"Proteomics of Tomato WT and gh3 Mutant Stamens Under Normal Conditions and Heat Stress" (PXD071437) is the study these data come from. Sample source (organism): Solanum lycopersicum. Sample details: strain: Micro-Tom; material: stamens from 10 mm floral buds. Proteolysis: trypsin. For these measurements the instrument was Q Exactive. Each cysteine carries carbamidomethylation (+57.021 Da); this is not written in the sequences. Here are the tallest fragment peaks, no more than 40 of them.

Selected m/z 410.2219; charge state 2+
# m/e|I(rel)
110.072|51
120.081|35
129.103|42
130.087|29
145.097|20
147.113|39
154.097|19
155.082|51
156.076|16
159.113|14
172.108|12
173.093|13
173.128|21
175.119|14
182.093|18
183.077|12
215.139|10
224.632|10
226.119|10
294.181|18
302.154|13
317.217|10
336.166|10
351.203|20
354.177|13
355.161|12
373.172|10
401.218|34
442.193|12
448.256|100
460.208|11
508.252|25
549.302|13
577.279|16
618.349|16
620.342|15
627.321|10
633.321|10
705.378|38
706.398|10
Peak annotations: 120.08 = immonium F | 129.10 = y1-H2O | 130.09 = y1-NH3 | 145.10 = int AT-CO | 147.11 = y1 | 155.08 = int PG | 172.11 = a2 | 173.09 = int AT | 182.09 = b2-H2O | 183.08 = b2-NH3 | 224.63 = y4 2+ | 294.18 = y2 | 351.20 = y3 | 354.18 = b4-H2O | 355.16 = b4-NH3 | 401.22 = p-H2O 2+ | 448.26 = y4 | 508.25 = b6-H2O | 549.30 = y5 | 620.34 = y6
Top candidate: QAATPGFK - 99%
Modified residues: none
Elemental formula: C37H58N10O11
Mass error: +0.7 ppm
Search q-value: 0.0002
Protein: Serine hydroxymethyltransferase (LOC101256090, A0A3Q7GNF6)
Species: Solanum lycopersicum
Order not fixed by the main ion series: Q1-A2